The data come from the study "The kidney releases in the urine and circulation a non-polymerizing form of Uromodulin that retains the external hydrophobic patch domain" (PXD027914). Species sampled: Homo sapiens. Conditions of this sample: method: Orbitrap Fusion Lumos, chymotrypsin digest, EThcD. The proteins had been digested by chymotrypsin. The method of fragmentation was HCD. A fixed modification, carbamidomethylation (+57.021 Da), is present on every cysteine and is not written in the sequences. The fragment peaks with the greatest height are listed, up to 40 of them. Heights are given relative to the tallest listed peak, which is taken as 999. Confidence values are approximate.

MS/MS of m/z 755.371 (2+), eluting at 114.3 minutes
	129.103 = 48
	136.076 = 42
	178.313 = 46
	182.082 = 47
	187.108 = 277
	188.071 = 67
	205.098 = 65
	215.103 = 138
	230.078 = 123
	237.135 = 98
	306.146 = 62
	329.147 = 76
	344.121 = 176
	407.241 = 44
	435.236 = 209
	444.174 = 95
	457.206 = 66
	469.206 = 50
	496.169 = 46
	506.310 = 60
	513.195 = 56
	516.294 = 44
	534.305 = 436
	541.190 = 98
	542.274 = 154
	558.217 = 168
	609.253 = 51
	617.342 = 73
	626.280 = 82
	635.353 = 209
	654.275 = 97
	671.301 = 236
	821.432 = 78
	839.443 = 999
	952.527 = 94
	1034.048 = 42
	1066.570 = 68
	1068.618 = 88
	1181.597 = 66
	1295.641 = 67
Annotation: 187.108 a2 | 205.098 y1 | 215.103 b2 | 230.078 internal ND | 237.135 internal HV | 306.146 y2 | 329.147 b3 | 344.121 internal NDN | 435.236 internal PSIH | 444.174 b4 | 457.206 internal NDNI | 534.305 internal PSIHV | 541.190 b5-17 | 542.274 y4 | 558.217 b5 | 635.353 internal PSIHVT | 654.275 b6-17 | 671.301 b6 | 821.432 y7-18 | 839.443 y7 | 952.527 y8 | 1066.570 y9 | 1181.597 y10 | 1295.641 y11
Sequence: DVNDNIPSIHVTW - near certain, 99%
Monoisotopic mass: 1508.7260 Da
Explained intensity: 82%
Backbone bonds with an ion: 8 of 12
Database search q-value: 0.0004
Protein match: Protocadherin-12 (PCDH12, Q9NPG4)
Protein positions: 344-356
Taxon: Homo sapiens
Residues whose order the peaks leave open: D1-V2, P7-I9, H10-V11